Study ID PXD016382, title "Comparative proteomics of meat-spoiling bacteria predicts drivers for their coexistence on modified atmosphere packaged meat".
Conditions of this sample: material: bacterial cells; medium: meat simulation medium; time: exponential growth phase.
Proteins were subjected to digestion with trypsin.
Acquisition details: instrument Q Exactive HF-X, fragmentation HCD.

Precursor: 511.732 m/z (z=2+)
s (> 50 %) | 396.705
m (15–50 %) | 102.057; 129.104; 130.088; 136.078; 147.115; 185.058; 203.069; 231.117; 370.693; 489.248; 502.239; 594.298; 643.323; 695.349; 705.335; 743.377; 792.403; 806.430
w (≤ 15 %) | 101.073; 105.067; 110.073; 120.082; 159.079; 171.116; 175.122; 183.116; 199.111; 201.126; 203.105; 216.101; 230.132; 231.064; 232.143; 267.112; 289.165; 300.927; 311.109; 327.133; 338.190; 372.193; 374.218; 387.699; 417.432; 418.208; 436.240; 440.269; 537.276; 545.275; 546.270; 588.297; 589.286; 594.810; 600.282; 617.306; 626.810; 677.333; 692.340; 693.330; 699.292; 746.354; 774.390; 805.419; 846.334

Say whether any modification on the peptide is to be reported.
None.

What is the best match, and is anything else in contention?
DDPTGATSMK (99%)

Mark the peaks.
y1-H2O 129.10; y1-NH3 130.09; y1 147.12; a2 203.07; b2 231.06; y8-H2O^2+ 387.70; y8^2+ 396.71; y5 537.28; y6 594.30; y7-H2O 677.33; y7 695.35; y8-H2O 774.39; y8 792.40